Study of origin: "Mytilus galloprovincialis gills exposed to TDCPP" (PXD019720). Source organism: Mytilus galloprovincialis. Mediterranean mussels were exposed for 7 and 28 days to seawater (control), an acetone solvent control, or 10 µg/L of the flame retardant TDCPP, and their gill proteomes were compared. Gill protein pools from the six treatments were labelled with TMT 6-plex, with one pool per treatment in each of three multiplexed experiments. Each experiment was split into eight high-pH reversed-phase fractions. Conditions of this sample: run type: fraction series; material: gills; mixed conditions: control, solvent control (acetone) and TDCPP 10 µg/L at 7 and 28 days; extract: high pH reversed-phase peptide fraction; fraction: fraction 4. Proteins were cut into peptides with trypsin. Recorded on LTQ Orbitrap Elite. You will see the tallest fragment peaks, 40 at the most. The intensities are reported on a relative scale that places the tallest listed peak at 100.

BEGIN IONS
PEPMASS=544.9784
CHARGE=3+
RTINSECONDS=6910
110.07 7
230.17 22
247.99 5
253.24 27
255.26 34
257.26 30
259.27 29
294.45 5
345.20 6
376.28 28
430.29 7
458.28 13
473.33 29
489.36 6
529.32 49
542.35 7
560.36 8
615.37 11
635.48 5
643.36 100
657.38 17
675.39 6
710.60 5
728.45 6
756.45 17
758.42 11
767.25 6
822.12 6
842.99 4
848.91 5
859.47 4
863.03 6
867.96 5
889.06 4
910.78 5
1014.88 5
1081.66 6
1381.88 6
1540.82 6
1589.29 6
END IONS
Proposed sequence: (+229.16)-DLANLTTDSPK(+229.16)
How sure: firm
Mods: a TMT 6/10/11-plex tag on the N-terminus and a TMT 6/10/11-plex tag on K11
Calculated monoisotopic mass: 1631.9136 Da
Share of listed intensity explained: 60%
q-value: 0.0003
Protein match: Dynein heavy chain, axonemal (MGAL_10B063050, A0A8B6DPS1)
Location: 2189-2199
Protein's organism: Mytilus galloprovincialis
Order not fixed by the main ion series: none
Fragment annotation: cleaved tag at 230.17, b1 at 345.20, y1 at 376.28, a2 at 430.29, b2 at 458.28, y2 at 473.33, b3 at 529.32, y3-H2O at 542.35, y3 at 560.36, a4 at 615.37, b4 at 643.36, y4-H2O at 657.38, y4 at 675.39, a5 at 728.45, b5 at 756.45, y5-H2O at 758.42, y6-H2O at 859.47